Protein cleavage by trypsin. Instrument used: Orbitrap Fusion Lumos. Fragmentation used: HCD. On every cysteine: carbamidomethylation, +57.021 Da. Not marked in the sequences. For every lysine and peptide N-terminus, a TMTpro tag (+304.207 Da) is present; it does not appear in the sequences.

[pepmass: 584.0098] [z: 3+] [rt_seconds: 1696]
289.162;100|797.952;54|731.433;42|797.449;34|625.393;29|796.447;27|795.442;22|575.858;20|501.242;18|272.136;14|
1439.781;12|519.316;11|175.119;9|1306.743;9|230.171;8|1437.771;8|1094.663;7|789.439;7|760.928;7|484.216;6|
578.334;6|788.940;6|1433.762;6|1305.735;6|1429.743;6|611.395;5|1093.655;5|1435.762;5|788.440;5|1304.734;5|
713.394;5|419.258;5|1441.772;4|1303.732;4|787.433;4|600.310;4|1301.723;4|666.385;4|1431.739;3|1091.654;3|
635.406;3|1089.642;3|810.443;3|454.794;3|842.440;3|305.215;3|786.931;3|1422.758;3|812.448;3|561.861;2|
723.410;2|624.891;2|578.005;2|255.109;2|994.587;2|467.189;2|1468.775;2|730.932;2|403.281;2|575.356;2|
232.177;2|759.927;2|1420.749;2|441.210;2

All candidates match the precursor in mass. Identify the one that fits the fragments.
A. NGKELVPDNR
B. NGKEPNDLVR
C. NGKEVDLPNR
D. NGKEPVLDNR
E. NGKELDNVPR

Candidate A: NGKELVPDNR.

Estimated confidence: 99%
Matched peaks: y1 175.119; y2-NH3 272.136; y2 289.162; cleaved tag 305.215; b1 419.258; b3²⁺ 454.794; y4-NH3 484.216; y4 501.242; b4²⁺ 519.316; b5²⁺ 575.858; p-H2O³⁺ 578.005; p-NH3³⁺ 578.334; y5 600.310; b6²⁺ 625.393; y9²⁺ 666.385; y6 713.394; b8²⁺ 731.433; y7 842.440